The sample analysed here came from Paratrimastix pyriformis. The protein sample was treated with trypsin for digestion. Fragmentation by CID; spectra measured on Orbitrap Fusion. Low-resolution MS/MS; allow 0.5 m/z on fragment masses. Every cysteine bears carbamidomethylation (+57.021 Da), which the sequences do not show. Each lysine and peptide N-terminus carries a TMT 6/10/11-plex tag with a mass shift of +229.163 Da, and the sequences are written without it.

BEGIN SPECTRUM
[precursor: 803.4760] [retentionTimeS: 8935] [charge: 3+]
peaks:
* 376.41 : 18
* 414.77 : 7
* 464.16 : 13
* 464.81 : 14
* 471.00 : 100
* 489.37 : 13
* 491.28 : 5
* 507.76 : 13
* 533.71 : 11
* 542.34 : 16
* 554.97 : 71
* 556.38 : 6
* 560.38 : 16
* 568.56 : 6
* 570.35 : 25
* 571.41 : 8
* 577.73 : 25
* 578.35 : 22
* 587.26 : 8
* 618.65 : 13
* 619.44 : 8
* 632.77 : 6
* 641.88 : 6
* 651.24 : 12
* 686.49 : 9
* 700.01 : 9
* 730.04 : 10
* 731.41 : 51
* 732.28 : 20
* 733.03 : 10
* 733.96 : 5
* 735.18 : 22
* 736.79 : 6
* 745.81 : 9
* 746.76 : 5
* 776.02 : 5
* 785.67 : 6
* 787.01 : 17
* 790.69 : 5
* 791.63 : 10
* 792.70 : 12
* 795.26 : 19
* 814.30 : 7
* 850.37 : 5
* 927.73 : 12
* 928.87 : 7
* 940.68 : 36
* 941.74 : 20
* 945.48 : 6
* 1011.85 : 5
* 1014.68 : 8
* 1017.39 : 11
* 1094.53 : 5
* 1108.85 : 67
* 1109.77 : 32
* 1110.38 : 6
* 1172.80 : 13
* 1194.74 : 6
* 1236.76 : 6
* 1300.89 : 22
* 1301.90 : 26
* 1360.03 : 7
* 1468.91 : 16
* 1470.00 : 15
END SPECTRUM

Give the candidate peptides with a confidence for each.
1) QLFLPVSSAQPAPPWAIK (0.99)

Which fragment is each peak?
376.41 = y1, 489.37 = y2, 560.38 = y3, 940.68 = y6, 471.00 = y6++, 1011.85 = y7, 1108.85 = y8, 554.97 = y8++, 1236.76 = y9, 731.41 = b4, 927.73 = b6, 1014.68 = b7, 1172.80 = b9, 587.26 = b9++, 1300.89 = b10, 651.24 = b10++, 1468.91 = b12, 735.18 = b12++, 641.88 = b10-H2O++, 618.65 = b3 or y9++, 1017.39 = b17++ or y17-H2O++, 732.28 = b4 isotope, 928.87 = b6 isotope, 941.74 = y6 isotope, 1109.77 = y8 isotope, 1470.00 = b12 isotope

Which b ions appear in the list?
b4, b6, b7, b9, b10 and b12.